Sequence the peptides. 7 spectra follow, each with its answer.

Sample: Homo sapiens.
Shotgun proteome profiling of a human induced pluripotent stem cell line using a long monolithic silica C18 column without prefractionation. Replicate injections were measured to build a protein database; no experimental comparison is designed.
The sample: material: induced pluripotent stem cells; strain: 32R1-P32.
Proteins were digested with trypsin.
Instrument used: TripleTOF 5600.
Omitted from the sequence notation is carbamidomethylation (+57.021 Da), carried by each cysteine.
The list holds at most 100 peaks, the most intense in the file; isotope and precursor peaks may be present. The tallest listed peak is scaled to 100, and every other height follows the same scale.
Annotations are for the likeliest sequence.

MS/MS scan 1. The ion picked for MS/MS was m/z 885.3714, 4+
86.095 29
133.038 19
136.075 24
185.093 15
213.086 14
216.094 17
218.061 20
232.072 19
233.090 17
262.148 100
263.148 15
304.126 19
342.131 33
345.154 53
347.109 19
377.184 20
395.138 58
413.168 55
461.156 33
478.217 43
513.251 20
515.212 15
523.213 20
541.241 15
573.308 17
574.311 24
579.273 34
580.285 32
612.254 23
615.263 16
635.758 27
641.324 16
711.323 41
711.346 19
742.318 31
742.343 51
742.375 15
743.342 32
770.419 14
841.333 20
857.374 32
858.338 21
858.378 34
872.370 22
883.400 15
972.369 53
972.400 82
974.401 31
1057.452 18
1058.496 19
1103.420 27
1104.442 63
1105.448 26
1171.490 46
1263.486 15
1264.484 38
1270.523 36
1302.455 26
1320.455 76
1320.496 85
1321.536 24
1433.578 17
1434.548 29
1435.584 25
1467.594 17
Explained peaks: imm L/I at 86.095; imm Y at 136.075; int. CG at 218.061; y(2) at 262.148; y(2) 13C at 263.148; int. PDE at 342.131; y(3) at 377.184; int. APDE at 413.168; y(4) at 478.217; b(6)-H2O at 523.213; y(5) at 579.273; b(7) at 612.254; b(8) at 711.323; y(6) at 742.343; y(6) 13C at 743.342; y(7) at 857.374; y(7) 13C at 858.378; y(8) at 972.400; b(11) at 1057.452; y(9) at 1103.420; b(12) at 1171.490; y(10) at 1263.486; b(13) at 1270.523; y(11)-H2O at 1302.455; y(11) at 1320.496; y(12) at 1433.578; b(15)-H2O at 1467.594
Top hit: AGAPDEAVCGENVSQIYCALLGCMDDYTTDSR
Certainty: highly likely
Monoisotopic mass: 3537.4793 Da
Measured neutral mass: 3537.456 Da

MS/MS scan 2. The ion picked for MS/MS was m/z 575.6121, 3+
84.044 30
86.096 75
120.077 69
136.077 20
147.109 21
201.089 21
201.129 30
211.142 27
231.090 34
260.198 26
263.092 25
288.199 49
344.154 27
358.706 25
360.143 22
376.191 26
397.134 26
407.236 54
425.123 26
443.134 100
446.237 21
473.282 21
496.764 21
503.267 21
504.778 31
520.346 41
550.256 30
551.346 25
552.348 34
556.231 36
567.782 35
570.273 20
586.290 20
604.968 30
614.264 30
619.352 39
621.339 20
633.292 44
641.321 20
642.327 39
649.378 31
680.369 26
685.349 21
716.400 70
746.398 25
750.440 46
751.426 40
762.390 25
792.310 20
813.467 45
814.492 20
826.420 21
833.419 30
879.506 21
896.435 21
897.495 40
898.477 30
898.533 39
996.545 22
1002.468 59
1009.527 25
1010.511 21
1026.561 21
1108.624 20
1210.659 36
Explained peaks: a(1) at 84.044; imm L/I at 86.096; y(2) at 260.198; b(4)-H2O at 425.123; b(4) at 443.134; y(8)-NH3^2 at 504.778; y(4) at 520.346; b(5) at 556.231; y(5) at 649.378; y(6) at 750.440; y(7)-H2O at 879.506; y(7) at 897.495
Top hit: (-17.03)-QSEDLGSQFTEIFIK
Certainty: highly likely
Monoisotopic mass: 1723.8305 Da
Measured neutral mass: 1723.814 Da

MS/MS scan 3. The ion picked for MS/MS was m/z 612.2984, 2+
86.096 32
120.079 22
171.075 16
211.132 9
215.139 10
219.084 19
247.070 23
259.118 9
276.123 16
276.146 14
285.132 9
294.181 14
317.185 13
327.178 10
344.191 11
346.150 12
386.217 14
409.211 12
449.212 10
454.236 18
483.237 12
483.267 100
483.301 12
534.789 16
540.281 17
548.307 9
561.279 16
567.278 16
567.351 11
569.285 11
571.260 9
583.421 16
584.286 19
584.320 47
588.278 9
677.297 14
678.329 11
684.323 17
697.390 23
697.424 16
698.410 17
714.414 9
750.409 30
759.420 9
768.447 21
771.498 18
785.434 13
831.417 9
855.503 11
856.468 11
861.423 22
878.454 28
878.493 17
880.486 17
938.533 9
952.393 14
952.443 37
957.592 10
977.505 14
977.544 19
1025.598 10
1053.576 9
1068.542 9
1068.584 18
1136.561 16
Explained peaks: imm L/I at 86.096; imm F at 120.079; a(2) at 219.084; b(2) at 247.070; y(2) at 294.181; b(3) at 346.150; y(3) at 409.211; y(6) at 750.409; y(7)-NH3 at 861.423; y(7) at 878.454; y(8) at 977.544
Top hit: DMVQDLLDFK
Certainty: almost certain
Monoisotopic mass: 1222.5904 Da
Measured neutral mass: 1222.582 Da

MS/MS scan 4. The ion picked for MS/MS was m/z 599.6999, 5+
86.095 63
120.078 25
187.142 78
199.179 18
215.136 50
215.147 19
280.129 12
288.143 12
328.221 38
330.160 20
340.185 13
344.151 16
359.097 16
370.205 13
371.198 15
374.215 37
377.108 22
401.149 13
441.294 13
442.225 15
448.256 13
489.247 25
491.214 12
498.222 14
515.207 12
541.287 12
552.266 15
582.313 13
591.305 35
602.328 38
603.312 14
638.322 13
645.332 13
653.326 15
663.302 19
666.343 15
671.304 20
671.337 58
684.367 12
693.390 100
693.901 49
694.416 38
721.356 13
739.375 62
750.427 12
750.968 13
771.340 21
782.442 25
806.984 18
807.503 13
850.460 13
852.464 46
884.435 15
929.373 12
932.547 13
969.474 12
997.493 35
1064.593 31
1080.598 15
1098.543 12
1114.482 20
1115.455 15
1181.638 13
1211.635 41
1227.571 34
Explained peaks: imm L/I at 86.095; imm F at 120.078; a(2) at 187.142; b(2) at 215.136; b(3) at 328.221; y(3) at 374.215; y(4) at 489.247; int. FLDD at 491.214; y(10)-H2O^2 at 582.313; y(5) at 602.328; y(11)^2 at 671.337; y(6) at 739.375; y(7) at 852.464; b(10) at 1064.593; y(9) at 1080.598; y(10) at 1181.638; b(11) at 1211.635
Top hit: TLLIVSHDQGFLDDVCTDIIHLDAQR
Certainty: highly likely
Monoisotopic mass: 2993.4917 Da
Measured neutral mass: 2993.463 Da

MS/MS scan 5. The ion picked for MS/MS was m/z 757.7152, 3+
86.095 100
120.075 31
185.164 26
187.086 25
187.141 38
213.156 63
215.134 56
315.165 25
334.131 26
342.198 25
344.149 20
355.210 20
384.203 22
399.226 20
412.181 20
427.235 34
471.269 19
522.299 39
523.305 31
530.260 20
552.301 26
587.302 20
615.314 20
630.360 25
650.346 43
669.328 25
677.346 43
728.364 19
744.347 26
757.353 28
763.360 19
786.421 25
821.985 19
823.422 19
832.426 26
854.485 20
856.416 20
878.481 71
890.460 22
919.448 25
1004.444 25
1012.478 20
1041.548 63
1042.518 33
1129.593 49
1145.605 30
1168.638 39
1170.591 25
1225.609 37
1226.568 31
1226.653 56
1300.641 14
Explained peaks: imm L/I at 86.095; a(2) at 185.164; b(2) at 213.156; y(4) at 522.299; y(5) at 650.346; y(12)^2 at 763.360; y(7) at 878.481; y(8) at 1041.548; y(10) at 1225.609
Top hit: VIIFDASWNPSYDIQSIFR
Certainty: highly likely
Monoisotopic mass: 2270.1372 Da
Measured neutral mass: 2270.124 Da

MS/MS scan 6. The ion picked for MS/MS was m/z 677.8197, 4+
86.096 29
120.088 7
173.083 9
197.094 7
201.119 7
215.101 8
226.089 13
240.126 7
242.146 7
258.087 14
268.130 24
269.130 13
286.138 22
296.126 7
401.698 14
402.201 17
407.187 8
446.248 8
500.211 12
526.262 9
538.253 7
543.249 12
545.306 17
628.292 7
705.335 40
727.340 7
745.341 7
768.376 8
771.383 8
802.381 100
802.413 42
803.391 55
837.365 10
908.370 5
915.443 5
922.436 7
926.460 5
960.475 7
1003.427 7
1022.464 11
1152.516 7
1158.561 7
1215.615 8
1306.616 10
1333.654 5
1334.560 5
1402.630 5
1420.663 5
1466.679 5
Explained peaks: imm L/I at 86.096; b(2)-H2O at 197.094; b(2) at 215.101; b(3)-H2O at 268.130; b(3) at 286.138; y(6)^2 at 401.698; y(4) at 545.306; y(5) at 705.335; y(6) at 802.381; y(6) 13C at 803.391; y(9) at 1158.561
Top hit: (+42.01)-ATAMYLEHYLDSIENLPCELQR
Certainty: highly likely
Monoisotopic mass: 2707.2622 Da
Measured neutral mass: 2707.250 Da

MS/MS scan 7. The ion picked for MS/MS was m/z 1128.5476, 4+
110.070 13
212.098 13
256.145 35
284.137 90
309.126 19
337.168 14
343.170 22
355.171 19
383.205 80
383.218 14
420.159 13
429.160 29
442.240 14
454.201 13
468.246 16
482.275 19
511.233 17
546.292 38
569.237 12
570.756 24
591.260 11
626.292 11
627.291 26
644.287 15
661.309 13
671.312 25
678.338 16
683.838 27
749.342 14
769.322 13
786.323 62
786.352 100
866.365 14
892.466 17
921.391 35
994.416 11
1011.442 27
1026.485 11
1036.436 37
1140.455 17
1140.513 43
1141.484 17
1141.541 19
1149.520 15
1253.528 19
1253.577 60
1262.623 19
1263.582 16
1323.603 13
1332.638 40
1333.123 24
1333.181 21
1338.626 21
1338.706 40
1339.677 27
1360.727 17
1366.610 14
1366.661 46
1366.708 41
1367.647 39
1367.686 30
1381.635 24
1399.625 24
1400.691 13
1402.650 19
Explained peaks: imm H at 110.070; int. DGRL at 442.240; int. PQEL at 468.246; int. RLDP at 482.275; y(5) at 546.292; b(10)^2 at 570.756; b(11)^2 at 627.291; y(6)-NH3 at 644.287; y(6) at 661.309; b(6) at 671.312; b(12)^2 at 683.838; b(7)-NH3 at 769.322; b(7) at 786.352; b(8)-NH3 at 866.365; y(8) at 921.391; b(9)-NH3 at 994.416; b(9) at 1011.442; y(9) at 1036.436; b(10) at 1140.513; y(10) at 1149.520; b(11) at 1253.577; b(23)-H2O^2 at 1262.623; y(24)-H2O^2 at 1323.603; y(24)^2 at 1332.638; b(12) at 1366.661; y(12)-H2O at 1381.635; y(12) at 1399.625
Top hit: DNDGRLDPQELLPWVVPNNQGIAQEEALHLIDEMDLNGDK
Certainty: highly likely
Monoisotopic mass: 4510.1711 Da
Measured neutral mass: 4510.161 Da